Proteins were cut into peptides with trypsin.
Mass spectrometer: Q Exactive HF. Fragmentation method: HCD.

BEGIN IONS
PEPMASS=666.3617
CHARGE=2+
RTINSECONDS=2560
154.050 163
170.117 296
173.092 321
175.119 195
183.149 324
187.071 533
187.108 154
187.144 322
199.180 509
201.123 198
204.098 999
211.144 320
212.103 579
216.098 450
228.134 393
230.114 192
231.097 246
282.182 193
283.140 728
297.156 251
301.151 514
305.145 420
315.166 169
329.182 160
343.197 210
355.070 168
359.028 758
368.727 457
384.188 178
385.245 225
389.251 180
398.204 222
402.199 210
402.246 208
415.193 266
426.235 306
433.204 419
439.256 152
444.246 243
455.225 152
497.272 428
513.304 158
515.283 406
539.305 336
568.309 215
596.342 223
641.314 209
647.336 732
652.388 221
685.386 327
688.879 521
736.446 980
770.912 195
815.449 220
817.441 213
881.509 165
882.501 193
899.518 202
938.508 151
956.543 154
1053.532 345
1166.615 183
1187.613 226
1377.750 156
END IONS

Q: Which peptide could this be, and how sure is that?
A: VSQSLGLK(hib)GATAN
Est. probability: 0.90

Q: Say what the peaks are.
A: y(2)-17 187.071 | b(2) 187.108 | y(2) 204.098 | internal GAT-18 212.103 | internal GAT 230.114 | b(3)-18 297.156 | internal GATA 301.151 | y(3) 305.145 | b(3) 315.166 | internal QSL 329.182 | internal K(hib)GA 343.197 | b(4)-18 384.188 | internal GLK(hib) 385.245 | b(4) 402.199 | y(5)-18 415.193 | y(5) 433.204 | internal K(hib)GAT 444.246 | b(5)-18 497.272 | b(5) 515.283 | y(6) 647.336 | b(7) 685.386 | y(8) 817.441 | b(8)-18 881.509 | b(8)-17 882.501 | b(8) 899.518 | b(9) 956.543

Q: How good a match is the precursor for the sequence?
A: m/z calculated: 666.3619. Resulting error: -0.3 ppm.

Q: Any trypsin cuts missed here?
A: No.